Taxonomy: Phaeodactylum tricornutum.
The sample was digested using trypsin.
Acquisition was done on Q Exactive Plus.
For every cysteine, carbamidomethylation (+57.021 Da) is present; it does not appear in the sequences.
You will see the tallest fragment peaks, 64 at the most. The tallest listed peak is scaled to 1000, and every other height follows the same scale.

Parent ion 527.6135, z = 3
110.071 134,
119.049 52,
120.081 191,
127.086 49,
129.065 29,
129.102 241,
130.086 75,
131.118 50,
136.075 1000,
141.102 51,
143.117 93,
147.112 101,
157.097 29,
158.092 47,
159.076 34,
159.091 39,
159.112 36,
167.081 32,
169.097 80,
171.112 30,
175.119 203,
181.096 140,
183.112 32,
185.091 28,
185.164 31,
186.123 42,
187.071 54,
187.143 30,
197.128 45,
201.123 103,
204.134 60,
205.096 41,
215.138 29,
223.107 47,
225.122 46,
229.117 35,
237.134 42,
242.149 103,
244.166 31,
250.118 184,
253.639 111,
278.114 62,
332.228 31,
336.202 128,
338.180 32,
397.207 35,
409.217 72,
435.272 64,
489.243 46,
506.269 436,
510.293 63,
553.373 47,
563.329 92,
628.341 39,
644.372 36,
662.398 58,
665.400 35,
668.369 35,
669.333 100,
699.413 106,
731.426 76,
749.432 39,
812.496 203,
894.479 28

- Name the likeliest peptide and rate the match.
  VVHVAGVSYYPAYR, 0.99

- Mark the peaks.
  {"imm H": 110.07, "int. AG": 129.07, "int. GV-CO": 129.10, "imm Y": 136.08, "int. PA-CO": 141.10, "int. VA-CO": 143.12, "int. GV": 157.10, "y1-NH3": 158.09, "int. PA": 169.10, "int. VA": 171.11, "y1": 175.12, "int. VH": 237.13, "y4^2+": 253.64, "b3": 336.20, "y2": 338.18, "y3": 409.22, "b4": 435.27, "y4-NH3": 489.24, "y4": 506.27, "b6": 563.33, "b7": 662.40, "y5": 669.33, "b8-H2O": 731.43, "b8": 749.43, "b9-H2O": 894.48}

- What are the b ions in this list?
  b3, b4, b6, b7 and b8.

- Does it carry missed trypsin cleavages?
  None.